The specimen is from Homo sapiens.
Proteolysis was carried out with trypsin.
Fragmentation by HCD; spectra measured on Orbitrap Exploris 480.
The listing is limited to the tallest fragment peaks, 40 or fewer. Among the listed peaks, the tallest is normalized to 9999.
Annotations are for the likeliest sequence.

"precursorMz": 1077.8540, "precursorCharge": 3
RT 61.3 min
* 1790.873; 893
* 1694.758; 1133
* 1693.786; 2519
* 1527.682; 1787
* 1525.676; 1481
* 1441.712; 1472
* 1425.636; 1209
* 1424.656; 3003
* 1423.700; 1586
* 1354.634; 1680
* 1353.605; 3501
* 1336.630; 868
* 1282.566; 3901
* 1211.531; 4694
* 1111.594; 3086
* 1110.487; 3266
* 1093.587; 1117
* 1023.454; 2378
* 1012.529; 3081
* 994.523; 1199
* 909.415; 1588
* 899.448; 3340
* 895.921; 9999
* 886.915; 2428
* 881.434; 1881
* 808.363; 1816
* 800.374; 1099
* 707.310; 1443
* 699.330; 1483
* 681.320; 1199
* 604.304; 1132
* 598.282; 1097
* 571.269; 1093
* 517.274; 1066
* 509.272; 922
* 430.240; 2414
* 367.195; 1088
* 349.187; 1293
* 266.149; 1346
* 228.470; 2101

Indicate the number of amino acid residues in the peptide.
Its length is 33 residues.

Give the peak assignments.
y4 = 430.24, y5 +S = 517.27, y6 +S = 604.30, y7 +C = 707.31, y8 +T = 808.36, y9 +T = 909.42, y10 +N = 1023.45, y11 +S = 1110.49, y12 +T = 1211.53, y13 +A = 1282.57, y14 +A = 1353.61, y15 +A = 1424.66, y16 +T = 1525.68, y18 +PA = 1693.79, y19 2+ +P = 895.92, b6 = 571.27, b7 +Q = 699.33, b8 +T = 800.37, b9 +V = 899.45, b10 +L = 1012.53, b11 +V = 1111.59, b14 +QDS = 1441.71, y19-H2O 2+ = 886.92, b7-H2O = 681.32, b9-H2O = 881.43, b10-H2O = 994.52, b11-H2O = 1093.59, b14-H2O = 1423.70, b18-NH3 = 1790.87, int PPA = 266.15, int PPAT = 367.20, int PPATAA = 509.27, int PSGEVQ = 598.28

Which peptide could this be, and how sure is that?
#1 TPSGEVQTVLVQDSPPATAAATSNTTCSSPASR 0.99